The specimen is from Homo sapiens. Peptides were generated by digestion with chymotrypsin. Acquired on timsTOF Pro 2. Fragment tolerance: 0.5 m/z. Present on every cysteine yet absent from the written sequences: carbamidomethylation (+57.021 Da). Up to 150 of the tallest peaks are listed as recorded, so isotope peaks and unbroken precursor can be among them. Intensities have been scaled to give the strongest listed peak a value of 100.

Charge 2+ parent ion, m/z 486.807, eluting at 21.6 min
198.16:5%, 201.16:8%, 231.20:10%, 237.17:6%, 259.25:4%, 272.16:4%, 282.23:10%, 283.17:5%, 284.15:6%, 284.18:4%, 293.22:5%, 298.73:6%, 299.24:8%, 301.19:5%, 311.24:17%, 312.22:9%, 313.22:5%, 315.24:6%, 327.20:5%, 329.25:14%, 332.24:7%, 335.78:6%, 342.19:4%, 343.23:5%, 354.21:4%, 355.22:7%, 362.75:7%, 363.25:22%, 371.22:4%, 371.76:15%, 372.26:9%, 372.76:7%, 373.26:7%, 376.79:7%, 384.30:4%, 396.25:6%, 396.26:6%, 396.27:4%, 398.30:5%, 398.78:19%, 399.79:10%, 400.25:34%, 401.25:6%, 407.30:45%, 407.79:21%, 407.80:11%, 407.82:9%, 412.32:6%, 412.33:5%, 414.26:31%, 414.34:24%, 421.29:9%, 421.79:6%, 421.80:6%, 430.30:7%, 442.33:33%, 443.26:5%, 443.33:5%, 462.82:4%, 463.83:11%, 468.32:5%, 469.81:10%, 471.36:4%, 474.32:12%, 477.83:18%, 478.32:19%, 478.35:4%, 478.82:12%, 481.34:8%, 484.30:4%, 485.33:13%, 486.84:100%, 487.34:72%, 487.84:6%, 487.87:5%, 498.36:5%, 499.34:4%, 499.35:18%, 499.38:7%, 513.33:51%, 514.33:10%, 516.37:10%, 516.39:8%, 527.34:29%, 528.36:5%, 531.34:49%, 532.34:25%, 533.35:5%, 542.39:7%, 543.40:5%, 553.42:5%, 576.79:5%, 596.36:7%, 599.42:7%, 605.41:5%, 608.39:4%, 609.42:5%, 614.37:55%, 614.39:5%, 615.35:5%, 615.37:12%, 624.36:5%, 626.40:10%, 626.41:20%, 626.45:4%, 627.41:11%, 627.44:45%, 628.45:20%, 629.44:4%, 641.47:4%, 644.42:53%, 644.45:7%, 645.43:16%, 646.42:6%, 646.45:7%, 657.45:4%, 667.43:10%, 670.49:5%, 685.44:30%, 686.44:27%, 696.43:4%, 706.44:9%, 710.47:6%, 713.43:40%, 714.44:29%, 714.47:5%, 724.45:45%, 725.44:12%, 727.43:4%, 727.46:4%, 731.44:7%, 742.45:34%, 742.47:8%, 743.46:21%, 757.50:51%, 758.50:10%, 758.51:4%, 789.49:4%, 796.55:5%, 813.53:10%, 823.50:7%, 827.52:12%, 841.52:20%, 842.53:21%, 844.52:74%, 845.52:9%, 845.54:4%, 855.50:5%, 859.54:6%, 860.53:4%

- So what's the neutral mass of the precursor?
  Evaluating 2 × (m/z − 1.00728) gives 971.599 Da.

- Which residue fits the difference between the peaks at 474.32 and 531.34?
  A gap of 57.02 fits glycine (G), residue mass 57.02.

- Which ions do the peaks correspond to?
  - b2-H2O, 198.16
- y2, 231.20
- a3, 301.19
- b3-H2O, 311.24
- b3, 329.25
- b4, 442.33
- b4 M+1, 443.26
- y4, 474.32
- parent-H2O²⁺, 477.83
- b5-H2O, 481.34
- b5, 499.35
- y5, 531.34
- b6-H2O, 609.42
- y6-H2O, 626.41
- b6, 627.44
- b6 M+1, 628.45
- y6, 644.42
- b7-H2O, 724.45
- b7, 742.45
- y7, 757.50
- y7 M+1, 758.50
- b8-H2O, 823.50
- y8-NH3, 827.52
- b8, 841.52
- y8, 844.52
- y8 M+1, 845.52

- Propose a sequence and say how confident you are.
  KSLLGKDVL
Confidence in the match: confident

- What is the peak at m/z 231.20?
  The peak at m/z 231.20 is y2: the last 2 residues (VL), charge 1+.

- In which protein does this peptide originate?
  Phosphoglycerate kinase 1 (PGK1, P00558), residues 86 to 94 (not unique: other genes encoding it, 1).

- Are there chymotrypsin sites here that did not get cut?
  Yes, 2: after L3 and L4.

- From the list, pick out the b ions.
  b3, b4, b5, b6, b7 and b8.